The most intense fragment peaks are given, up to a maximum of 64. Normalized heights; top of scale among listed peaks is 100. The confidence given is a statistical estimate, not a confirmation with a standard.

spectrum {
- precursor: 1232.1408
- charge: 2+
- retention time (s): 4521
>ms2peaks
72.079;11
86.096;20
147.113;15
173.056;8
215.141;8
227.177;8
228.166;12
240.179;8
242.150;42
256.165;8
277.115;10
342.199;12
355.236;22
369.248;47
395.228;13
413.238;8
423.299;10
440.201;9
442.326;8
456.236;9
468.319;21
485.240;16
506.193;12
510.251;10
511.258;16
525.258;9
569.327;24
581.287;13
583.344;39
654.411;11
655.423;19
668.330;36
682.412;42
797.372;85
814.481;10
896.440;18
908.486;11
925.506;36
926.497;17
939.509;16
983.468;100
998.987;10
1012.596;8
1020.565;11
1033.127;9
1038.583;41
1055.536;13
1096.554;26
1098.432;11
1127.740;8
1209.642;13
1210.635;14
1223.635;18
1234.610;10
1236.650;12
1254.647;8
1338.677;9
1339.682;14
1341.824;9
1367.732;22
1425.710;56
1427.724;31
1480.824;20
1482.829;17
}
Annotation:
| m/z | ion |
|---|---|
| 72.079 | immonium V |
| 86.096 | immonium L/I |
| 147.113 | y1 |
| 227.177 | int. LL |
| 242.150 | b3 |
| 256.165 | int. AAL |
| 355.236 | b4 |
| 369.248 | int. AALL |
| 395.228 | y3 |
| 413.238 | int. ALLD |
| 468.319 | b5 |
| 510.251 | y4 |
| 581.287 | y5 |
| 583.344 | b6 |
| 668.330 | y6 |
| 682.412 | b7 |
| 797.372 | y7 |
| 896.440 | y8 |
| 908.486 | b9-NH3 |
| 925.506 | b9 |
| 983.468 | y9 |
| 1020.565 | b10-H2O |
| 1038.583 | b10 |
| 1096.554 | y10 |
| 1209.642 | y11 |
| 1223.635 | precursor-NH3++ |
| 1236.650 | b12-H2O |
| 1254.647 | b12 |
| 1338.677 | y12 |
| 1339.682 | y12 isotope |
| 1367.732 | b13 |
| 1425.710 | y13 |
| 1480.824 | b14 |
Likeliest peptide: VAALLDVDQISEIISVESADTFK
Certainty: high, 99%
Next best: n/a
PTMs: none; Calculated monoisotopic mass: 2462.2792 Da; Explained intensity: 69%; Precursor neutral mass: 2462.267 Da

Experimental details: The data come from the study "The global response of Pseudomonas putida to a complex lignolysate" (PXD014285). Species of origin: Pseudomonas putida KT2440. The sample: strain: KT2440; material: cell pellet; time: 10 hours. Proteins were digested with trypsin. Mass spectrometer used: 6550 iFunnel Q-TOF LC/MS.